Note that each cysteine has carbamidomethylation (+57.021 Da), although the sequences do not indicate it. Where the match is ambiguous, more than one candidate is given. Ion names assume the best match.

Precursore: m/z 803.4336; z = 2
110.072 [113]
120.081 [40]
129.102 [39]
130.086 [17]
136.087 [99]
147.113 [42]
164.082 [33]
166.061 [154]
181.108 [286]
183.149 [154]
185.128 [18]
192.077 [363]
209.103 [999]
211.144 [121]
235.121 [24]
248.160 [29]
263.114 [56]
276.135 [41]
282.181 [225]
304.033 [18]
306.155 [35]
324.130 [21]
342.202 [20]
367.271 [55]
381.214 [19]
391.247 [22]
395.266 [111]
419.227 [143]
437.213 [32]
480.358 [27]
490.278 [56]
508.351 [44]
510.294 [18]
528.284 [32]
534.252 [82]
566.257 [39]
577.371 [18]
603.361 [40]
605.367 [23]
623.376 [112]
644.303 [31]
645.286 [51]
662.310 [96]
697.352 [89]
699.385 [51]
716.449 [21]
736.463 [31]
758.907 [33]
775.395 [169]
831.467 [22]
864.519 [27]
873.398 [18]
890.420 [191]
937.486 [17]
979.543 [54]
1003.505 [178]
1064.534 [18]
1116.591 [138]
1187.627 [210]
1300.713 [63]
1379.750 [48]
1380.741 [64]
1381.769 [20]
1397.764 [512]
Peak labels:
b2	209.10
y13	1397.76
a2	181.11
int PLA	282.18
y8	890.42
y9	1003.51
y7	775.40
int PL-CO	183.15
y4	419.23
y10	1116.59
int PL	211.14
imm H	110.07
int PLALLD	623.38
int PLAL	395.27
y6	662.31
y5	534.25
y13-NH3	1380.74
y12	1300.71
b5	490.28
y13^2	699.39
y6-NH3	645.29
y13-H2O	1379.75
int PLALL	508.35
y1	147.11
b6	603.36
y1-H2O	129.10
b3	306.16
y14-H2O^2	758.91
y6-H2O	644.30
y2	248.16
int HP	235.12
b8	831.47
b7	716.45
int LLD	342.20
int LA	185.13
y8-NH3	873.40
y1-NH3	130.09
Rank 1: AHPLALLDIQN[Deamidated]GNTK (almost certain)
Mods: deamidation on N11; Chemical formula: C70H116N20O23; Theoretical neutral mass: 1604.8522 Da; Mass error: +0.3 ppm; Intensity explained: 74%; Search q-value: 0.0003; Measured neutral mass: 1604.853 Da; Residues whose order the peaks leave open: A1-H2, L4-A5, G12-N13

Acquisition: The sample was prepared from Helicobacter cinaedi CCUG 18818 = ATCC BAA-847. Experimental condition: strain: ATCC BAA-847. Cleaved with trypsin. Data were collected on Q Exactive HF.